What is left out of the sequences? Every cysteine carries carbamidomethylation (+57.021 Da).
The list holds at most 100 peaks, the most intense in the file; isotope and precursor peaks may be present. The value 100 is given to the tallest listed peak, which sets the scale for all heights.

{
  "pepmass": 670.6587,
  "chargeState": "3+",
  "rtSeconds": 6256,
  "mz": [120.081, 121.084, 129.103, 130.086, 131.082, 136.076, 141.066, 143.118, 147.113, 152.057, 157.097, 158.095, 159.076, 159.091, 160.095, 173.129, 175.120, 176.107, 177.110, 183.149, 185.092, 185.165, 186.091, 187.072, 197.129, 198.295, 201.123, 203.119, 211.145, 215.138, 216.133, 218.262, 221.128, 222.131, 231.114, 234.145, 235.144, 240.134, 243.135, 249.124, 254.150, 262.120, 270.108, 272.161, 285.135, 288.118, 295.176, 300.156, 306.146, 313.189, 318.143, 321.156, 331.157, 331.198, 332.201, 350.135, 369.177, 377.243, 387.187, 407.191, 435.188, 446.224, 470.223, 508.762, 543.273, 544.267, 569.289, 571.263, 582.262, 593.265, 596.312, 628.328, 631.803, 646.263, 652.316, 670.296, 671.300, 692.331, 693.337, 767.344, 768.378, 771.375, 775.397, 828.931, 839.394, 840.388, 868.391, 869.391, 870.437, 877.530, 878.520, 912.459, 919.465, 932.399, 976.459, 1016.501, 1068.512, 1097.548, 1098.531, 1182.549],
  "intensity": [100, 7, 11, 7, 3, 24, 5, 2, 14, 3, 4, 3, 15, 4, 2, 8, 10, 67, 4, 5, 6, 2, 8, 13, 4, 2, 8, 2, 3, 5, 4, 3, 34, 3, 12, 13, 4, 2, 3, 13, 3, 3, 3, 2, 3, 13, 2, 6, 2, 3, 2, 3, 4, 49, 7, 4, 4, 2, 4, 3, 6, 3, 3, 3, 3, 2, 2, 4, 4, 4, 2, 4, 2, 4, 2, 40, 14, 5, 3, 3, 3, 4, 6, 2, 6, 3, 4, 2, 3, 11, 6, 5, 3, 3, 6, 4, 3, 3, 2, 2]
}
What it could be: {"FTGEISLTGQHFVM[+15.9949]DPSK": "99%"}
PTMs: oxidation on M14 | Theoretical neutral mass: 2008.9564 Da | Precursor error: -1.1 ppm | Cleavages seen: 12 of 17 | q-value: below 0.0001 | Protein: Elongation factor Ts (tsf, B4F2D2) | Protein positions: 225-242 | Species: Proteus mirabilis | Neutral mass: 2008.954 Da | Order taken from the database: F1-T2, I5-L7, T8-Q10
Fragment matches: 120.081 Imm-F, 121.084 Imm-F isotope, 129.103 y1-18, 130.086 y1-17, 131.082 internal TG-28, 141.066 internal TG-18, 147.113 y1, 157.097 y3-18(2+), 159.076 internal TG, 173.129 internal IS-28, 185.092 internal PS, 187.072 internal GE, 197.129 internal LT-18, 201.123 internal IS, 215.138 internal LT, 216.133 y2-18, 221.128 a2, 222.131 a2 isotope, 231.114 b2-18, 234.145 y2, 243.135 internal EI, 249.124 b2, 254.150 internal LTG-18, 270.108 internal TGE-18, 272.161 internal LTG, 285.135 internal HF, 288.118 internal TGE, 300.156 internal GEI, 306.146 b3, 313.189 y3-18, 331.198 y3, 332.201 y3 isotope, 387.187 internal GEIS, 407.191 a4, 435.188 b4, 446.224 y4, 593.265 y5, 628.328 y6-64, 631.803 y11(2+), 692.331 y6, 693.337 y6 isotope, 775.397 y7-64, 839.394 y7, 840.388 b15(2+), 912.459 y8-64, 976.459 y8, 1016.501 b10-18

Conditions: Species listed for the study: Candida albicans and Proteus mirabilis HI4320. The sample: strain: HI4320; medium: KBM cell culture medium; treatment: none (unconditioned medium); time: 5 h. Digestion of the proteins employed trypsin. The instrument in this experiment was Q Exactive HF.